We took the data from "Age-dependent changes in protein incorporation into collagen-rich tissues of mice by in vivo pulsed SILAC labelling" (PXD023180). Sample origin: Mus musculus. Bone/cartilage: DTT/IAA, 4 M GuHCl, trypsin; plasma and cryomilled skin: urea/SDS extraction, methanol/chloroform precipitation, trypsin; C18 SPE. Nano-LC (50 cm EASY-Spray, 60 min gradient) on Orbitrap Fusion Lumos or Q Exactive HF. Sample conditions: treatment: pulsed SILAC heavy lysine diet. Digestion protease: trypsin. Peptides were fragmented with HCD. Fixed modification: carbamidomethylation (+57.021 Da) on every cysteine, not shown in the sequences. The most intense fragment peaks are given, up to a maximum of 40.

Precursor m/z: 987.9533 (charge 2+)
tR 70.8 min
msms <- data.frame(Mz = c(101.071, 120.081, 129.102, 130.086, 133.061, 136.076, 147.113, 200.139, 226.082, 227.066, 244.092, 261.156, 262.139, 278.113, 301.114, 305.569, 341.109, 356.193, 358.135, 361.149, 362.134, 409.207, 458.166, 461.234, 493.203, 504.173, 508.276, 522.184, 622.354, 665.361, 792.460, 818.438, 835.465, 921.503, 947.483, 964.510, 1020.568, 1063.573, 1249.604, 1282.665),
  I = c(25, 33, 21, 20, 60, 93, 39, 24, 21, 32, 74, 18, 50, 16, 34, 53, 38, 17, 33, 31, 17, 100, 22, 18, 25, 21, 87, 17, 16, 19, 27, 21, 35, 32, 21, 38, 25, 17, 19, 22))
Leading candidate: DQGGYEDFVEGLR[Deamidated]VFDK (prob. 90%)
Modified residues: citrullination on R13
Elemental formula: C88H127N21O31
Theoretical neutral mass: 1973.9007 Da
Share of listed intensity explained: 67%
Measured neutral mass: 1973.892 Da
Peaks accounted for:
- y(1), 147.113
- y(2), 262.139
- y(3), 409.207
- y(4), 508.276
- y(5), 665.361
- y(7), 835.465
- y(8), 964.510
- y(9), 1063.573
- b(2), 244.092
- b(3), 301.114
- b(4), 358.135
- y(1)-H2O, 129.102
- y(1)-NH3, 130.086
- y(7)-NH3, 818.438
- y(8)-NH3, 947.483
- b(2)-H2O, 226.082
- b(2)-NH3, 227.066
- b(4)-NH3, 341.109
- b(5)-NH3, 504.173
- int. GGY, 278.113
- immonium Q, 101.071
- immonium F, 120.081
- immonium Y, 136.076